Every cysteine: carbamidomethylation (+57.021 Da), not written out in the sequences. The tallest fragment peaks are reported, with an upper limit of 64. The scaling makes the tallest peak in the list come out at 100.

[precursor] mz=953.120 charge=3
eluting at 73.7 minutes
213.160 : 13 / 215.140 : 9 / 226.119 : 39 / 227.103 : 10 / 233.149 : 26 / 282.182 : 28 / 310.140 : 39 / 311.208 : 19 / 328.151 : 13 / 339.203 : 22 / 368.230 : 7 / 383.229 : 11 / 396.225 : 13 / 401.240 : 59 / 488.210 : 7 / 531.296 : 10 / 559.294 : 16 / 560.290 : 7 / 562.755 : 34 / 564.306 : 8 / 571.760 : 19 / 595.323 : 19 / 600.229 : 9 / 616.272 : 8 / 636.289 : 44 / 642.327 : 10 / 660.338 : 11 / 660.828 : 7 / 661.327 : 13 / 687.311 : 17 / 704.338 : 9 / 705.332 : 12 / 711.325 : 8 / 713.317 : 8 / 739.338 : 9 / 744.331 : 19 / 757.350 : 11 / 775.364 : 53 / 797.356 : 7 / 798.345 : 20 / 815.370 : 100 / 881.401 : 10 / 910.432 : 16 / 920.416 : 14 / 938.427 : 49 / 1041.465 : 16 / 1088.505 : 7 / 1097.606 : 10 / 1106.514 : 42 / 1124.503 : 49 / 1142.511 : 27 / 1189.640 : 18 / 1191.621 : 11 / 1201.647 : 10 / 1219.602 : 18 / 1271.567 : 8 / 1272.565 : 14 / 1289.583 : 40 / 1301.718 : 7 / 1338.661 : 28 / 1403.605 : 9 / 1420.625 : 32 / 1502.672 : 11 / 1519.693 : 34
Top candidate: APFNEQQPETFMVPGAIGYTDYPALT
P(correct): 90%
Elemental formula: C131H189N29O41S
Theoretical neutral mass: 2856.3316 Da
Intensity explained: 60%
Bonds covered: 10 of 25
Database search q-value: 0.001
From protein: Alkene reductase (GPY51_04520, A0A6L9JKG0)
Position in protein: 326-351
Organism: Photorhabdus laumondii
Measured neutral mass: 2856.338 Da
Residues whose order the peaks leave open: A1-Q6, P8-E9, P14-D21, P23-A24, L25-T26
Peaks accounted for: y2 +LT at 233.149; y4 +PA at 401.240; y5 +Y at 564.306; y13 at 1338.661; b6 at 687.311; b7 +Q at 815.370; b9 +PE at 1041.465; b10 +T at 1142.511; b11 +F at 1289.583; b12 +M at 1420.625; b13 +V at 1519.693; y2-H2O at 215.140; y4-H2O at 383.229; y6-H2O at 661.327; b7-H2O at 797.356; b7-NH3 at 798.345; b10-H2O at 1124.503; b11-H2O at 1271.567; b11-NH3 at 1272.565; b12-NH3 at 1403.605; b13-NH3 at 1502.672; int(QP) at 226.119; int(PE) at 227.103; int(PAL) at 282.182; int(PET-H2O) at 310.140; int(PET) at 328.151; int(PGAI) at 339.203; int(PGAIG) at 396.225; int(PFNE) at 488.210; int(PGAIGY) at 559.294; int(PFNEQ) at 616.272; int(PETFMV) at 705.332; int(PFNEQQ) at 744.331; int(PGAIGY) isotope at 560.290

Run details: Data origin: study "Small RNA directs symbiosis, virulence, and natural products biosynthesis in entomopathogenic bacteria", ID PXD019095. Sampled organism(s): Photorhabdus laumondii. Cell pellets lysed in deoxycholate buffer, reduced with TCEP, alkylated with chloroacetamide, trypsin digested, desalted on C18 spin columns; nanoLC C18 30 min gradient on Q Exactive Plus, label-free quantification. Digestion enzyme: trypsin.